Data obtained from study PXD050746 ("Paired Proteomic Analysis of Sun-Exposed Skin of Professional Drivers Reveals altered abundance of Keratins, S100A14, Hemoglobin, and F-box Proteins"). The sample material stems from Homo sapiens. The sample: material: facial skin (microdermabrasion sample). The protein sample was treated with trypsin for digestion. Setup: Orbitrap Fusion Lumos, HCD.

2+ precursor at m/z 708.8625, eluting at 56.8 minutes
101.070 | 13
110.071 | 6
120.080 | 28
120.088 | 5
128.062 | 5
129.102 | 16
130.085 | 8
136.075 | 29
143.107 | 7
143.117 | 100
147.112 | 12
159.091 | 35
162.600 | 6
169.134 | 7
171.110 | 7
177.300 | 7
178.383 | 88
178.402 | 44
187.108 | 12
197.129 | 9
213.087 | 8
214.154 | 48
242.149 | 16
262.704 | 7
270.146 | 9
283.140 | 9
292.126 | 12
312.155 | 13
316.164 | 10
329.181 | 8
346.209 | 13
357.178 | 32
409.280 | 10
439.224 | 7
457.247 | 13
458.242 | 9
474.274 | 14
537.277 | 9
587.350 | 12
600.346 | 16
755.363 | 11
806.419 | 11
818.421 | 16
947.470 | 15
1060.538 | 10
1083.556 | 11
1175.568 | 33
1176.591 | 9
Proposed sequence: [+57.0215]-LADLEC[+57.0215]ALQQAK
How sure: 0.75
Not ruled out: none found
Precursor neutral mass: 1415.710 Da
Peak assignments: imm(Q) 101.070, y1-H2O 129.102, y1-NH3 130.085, a1 143.117, y1 147.112, b1 171.110, a2 214.154, b2 242.149, a3 329.181, y3 346.209, b3 357.178, y4-NH3 457.247, y4 474.274, y5 587.350, y7 818.421, y8 947.470, y9 1060.538, y10 1175.568